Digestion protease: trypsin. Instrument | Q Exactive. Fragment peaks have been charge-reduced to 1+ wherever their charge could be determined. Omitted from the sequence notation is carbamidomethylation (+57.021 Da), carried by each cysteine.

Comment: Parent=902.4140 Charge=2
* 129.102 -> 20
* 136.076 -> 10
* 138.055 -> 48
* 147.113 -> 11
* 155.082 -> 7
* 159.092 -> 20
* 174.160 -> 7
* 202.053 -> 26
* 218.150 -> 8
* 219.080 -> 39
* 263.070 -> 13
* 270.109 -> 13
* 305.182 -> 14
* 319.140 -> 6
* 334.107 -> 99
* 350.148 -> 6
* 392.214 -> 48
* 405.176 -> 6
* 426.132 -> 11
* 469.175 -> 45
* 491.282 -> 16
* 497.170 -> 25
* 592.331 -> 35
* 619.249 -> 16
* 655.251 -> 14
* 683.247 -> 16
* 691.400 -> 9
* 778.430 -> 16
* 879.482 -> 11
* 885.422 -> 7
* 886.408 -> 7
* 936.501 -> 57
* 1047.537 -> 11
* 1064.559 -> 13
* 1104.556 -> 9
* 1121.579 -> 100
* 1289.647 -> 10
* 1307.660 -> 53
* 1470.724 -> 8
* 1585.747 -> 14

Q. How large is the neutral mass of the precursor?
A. Neutral mass: 1802.813 Da; formula: (m/z − 1.00728) × 2.

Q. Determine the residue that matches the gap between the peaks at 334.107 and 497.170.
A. The residue mass of tyrosine (Y) is 163.063, which matches the gap of 163.063.

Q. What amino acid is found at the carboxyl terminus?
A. Lysine, written K.

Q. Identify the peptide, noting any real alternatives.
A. AM(+15.99)DYWGQGTSVTVSSAK
Match confidence: 0.99

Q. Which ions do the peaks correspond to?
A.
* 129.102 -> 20 y1-18
* 136.076 -> 10 immonium Y
* 138.055 -> 48 unknown
* 147.113 -> 11 y1
* 155.082 -> 7 b2-64
* 159.092 -> 20 immonium W
* 174.160 -> 7 unknown
* 202.053 -> 26 unknown
* 218.150 -> 8 y2
* 219.080 -> 39 b2
* 263.070 -> 13 internal-M(+15.99)D
* 270.109 -> 13 b3-64
* 305.182 -> 14 y3
* 319.140 -> 6 unknown
* 334.107 -> 99 b3
* 350.148 -> 6 internal-YW
* 392.214 -> 48 y4
* 405.176 -> 6 unknown
* 426.132 -> 11 internal-M(+15.99)DY
* 469.175 -> 45 a4
* 491.282 -> 16 y5
* 497.170 -> 25 b4
* 592.331 -> 35 y6
* 619.249 -> 16 b5-64
* 655.251 -> 14 a5
* 683.247 -> 16 b5
* 691.400 -> 9 y7
* 778.430 -> 16 y8
* 879.482 -> 11 y9
* 885.422 -> 7 unknown
* 886.408 -> 7 unknown
* 936.501 -> 57 y10
* 1047.537 -> 11 y11-17
* 1064.559 -> 13 y11
* 1104.556 -> 9 y12-17
* 1121.579 -> 100 y12
* 1289.647 -> 10 y13-18
* 1307.660 -> 53 y13
* 1470.724 -> 8 y14
* 1585.747 -> 14 y15